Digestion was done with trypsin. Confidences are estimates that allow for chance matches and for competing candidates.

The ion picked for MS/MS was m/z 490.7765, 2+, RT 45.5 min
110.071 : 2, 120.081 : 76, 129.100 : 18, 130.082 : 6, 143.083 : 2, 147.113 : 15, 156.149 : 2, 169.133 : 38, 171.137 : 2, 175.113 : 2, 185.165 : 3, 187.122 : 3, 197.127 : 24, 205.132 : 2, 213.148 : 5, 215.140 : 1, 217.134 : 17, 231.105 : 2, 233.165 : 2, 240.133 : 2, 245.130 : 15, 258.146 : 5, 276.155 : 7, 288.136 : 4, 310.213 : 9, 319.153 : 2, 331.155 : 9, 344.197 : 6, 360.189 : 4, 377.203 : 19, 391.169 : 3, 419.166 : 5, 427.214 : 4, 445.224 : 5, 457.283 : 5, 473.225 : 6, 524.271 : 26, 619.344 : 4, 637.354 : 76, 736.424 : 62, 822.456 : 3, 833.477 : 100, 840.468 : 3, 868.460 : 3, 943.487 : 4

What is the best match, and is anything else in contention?
FPVLFTEK - 99%

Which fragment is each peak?
- imm(F), 120.081
- y1, 147.113
- internal PV-CO, 169.133
- internal PV, 197.127
- a2, 217.134
- b2, 245.130
- y2-H2O, 258.146
- y2, 276.155
- internal PVL, 310.213
- b3, 344.197
- y3, 377.203
- b4, 457.283
- y4, 524.271
- y5-H2O, 619.344
- y5, 637.354
- y6, 736.424
- y7, 833.477

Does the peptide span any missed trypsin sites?
Zero missed sites.

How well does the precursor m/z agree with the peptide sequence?
m/z (calc) = 490.7762; error = +0.6 ppm.

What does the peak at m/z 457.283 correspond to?
Assignment for m/z 457.283: b4, i.e. the first 4 residues (FPVL), charge 1+.